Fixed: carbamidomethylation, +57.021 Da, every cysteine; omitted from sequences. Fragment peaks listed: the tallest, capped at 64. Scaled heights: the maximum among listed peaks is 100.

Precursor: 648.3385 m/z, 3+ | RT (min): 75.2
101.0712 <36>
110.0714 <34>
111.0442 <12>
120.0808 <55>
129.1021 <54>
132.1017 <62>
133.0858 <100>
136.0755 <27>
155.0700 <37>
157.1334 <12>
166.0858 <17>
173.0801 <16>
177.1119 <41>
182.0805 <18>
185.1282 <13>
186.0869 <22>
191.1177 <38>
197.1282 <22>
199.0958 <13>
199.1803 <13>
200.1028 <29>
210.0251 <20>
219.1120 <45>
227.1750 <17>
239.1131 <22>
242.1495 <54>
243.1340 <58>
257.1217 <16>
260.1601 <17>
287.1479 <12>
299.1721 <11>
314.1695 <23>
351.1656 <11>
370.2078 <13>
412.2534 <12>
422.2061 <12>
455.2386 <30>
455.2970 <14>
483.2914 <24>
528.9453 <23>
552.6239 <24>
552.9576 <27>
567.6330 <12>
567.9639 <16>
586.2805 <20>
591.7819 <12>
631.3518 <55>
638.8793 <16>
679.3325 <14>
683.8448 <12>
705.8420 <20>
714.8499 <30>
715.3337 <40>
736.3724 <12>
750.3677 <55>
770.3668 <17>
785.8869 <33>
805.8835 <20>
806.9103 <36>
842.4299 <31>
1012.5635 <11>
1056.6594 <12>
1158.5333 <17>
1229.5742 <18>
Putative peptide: AFVHMEKEADAKAAIAQL
Assignment confidence: 99%
Other candidates: n/a
Modifications: none
Calculated mass: 1941.9982 Da
Mass error: -2.3 ppm
Backbone bonds with an ion: 10 of 17
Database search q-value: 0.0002
Protein match: RNA-binding protein 14 (RBM14, Q96PK6)
Order not shown by the fragments: A1-F2, V3-H4, E6-D10, A11-K12
Assignments:
y1 132.10
y2 260.16
b2 219.11
b4 455.24
b5 586.28
b10 1158.53
b12++ 679.33
b13++ 714.85
b14++ 750.37
b15++ 806.91
b16++ 842.43
y2-H2O 242.15
y2-NH3 243.13
y3-NH3 314.17
y14-NH3++ 736.37
b13-H2O++ 705.84
a2 191.12
internal AI-CO 157.13
internal AI 185.13
internal AQ 200.10
imm(Q) 101.07
imm(H) 110.07
imm(F) 120.08

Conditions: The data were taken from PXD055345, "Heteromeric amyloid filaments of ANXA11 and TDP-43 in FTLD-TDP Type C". Source organism: Homo sapiens. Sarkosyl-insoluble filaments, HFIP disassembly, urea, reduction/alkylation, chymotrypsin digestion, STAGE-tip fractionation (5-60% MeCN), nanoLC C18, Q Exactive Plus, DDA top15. Recorded for this sample: material: prefrontal cortex, sarkosyl-insoluble filament extract; clinical group: FTLD-TDP type C; extract: sarkosyl-insoluble, chymotrypsin digest; fraction: 4. Proteins were cut into peptides with chymotrypsin. Measured on Q Exactive Plus (HCD).